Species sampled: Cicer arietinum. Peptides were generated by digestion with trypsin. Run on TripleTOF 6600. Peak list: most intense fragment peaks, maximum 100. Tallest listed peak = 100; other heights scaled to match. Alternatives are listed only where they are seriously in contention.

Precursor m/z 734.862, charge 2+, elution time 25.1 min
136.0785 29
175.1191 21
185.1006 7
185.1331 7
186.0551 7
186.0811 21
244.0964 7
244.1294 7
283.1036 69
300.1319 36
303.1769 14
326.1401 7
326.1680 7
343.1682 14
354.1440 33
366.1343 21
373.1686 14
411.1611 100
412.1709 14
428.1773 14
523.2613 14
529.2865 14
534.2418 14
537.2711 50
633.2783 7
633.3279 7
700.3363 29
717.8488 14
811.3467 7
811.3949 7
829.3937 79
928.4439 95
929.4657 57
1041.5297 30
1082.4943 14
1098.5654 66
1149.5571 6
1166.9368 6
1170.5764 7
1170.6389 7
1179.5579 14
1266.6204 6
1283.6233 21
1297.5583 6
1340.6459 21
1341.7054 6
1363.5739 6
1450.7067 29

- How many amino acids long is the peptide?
  Number of residues: 13.

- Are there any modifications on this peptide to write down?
  Nope.

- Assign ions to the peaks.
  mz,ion
175.1191,y1 +R
303.1769,y2 +Q
537.2711,y4 +AY
700.3363,y5 +Y
829.3937,y6 +E
928.4439,y7 +V
1041.5297,y8 +I
1098.5654,y9 +G
1283.6233,y11 +NA
1340.6459,y12 +G
300.1319,b3 +QGN
1266.6204,y11-NH3
633.3279,y11-H2O++
283.1036,b3-NH3
354.1440,b4-NH3
411.1611,b5-NH3
523.2613,b6-H2O
136.0785,Imm-Y

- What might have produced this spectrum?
  QGNAGIVEYAYQR
Match confidence: very strong, 99%

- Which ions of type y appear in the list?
  y1, y2, y4, y5, y6, y7, y8, y9, y11 and y12.